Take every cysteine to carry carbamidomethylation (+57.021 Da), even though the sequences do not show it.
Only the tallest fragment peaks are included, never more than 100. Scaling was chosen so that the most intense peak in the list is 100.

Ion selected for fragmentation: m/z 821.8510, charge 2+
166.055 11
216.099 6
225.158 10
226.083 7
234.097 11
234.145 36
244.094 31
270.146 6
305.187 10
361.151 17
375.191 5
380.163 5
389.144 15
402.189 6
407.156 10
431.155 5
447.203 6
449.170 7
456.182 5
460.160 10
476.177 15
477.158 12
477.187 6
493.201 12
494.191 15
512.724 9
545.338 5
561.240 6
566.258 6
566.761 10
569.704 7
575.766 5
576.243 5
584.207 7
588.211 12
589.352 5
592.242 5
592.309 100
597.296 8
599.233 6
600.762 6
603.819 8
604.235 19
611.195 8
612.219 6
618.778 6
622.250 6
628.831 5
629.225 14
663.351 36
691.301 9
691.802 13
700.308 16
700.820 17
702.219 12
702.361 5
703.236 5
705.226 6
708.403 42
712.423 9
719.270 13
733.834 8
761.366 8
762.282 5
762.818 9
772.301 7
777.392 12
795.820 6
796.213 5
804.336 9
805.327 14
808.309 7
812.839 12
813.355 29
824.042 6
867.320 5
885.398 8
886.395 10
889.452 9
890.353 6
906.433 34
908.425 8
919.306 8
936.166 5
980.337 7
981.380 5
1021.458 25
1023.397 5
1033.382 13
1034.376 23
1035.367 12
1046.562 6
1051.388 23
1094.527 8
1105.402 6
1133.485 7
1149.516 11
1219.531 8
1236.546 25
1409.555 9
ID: ENYSQDENAPW(+3.99)ASK
Reliability: good, 85%
Other possibilities: none
PTMs: oxidation to kynurenine on W11; Matched intensity: 54%; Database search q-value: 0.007; From protein: Beta-xylanase (Cthe_1838, A3DGI0); Location: 304-317
Fragment ions: y5 at 592.31; y2 at 234.15; y6 at 663.35; y8 at 906.43; b2 at 244.09; parent-NH3²⁺ at 813.36; y11 at 1236.55; y9 at 1021.46; b9-NH3 at 1034.38; b9 at 1051.39; b5-H2O at 604.24; y12²⁺ at 700.31; b4 at 494.19; b4-H2O at 476.18; b3-H2O at 389.14; b9-H2O at 1033.38; b6-H2O at 719.27; y12-NH3²⁺ at 691.80; parent-H2O²⁺ at 812.84; int. NYSQ at 493.20; b4-NH3 at 477.16; y7 at 777.39; y10 at 1149.52; b3 at 407.16; y3 at 305.19; y12-H2O²⁺ at 691.30; b12 at 1409.56; y11-NH3 at 1219.53; b2-H2O at 226.08; a2 at 216.10; y10-H2O²⁺ at 566.26; y11²⁺ at 618.78; b5 at 622.25; a9 at 1023.40

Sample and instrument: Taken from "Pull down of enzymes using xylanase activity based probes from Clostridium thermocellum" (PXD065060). Organism of origin: Acetivibrio thermocellus DSM 2360. The digesting enzyme was trypsin. What were the spectra measured on? timsTOF HT.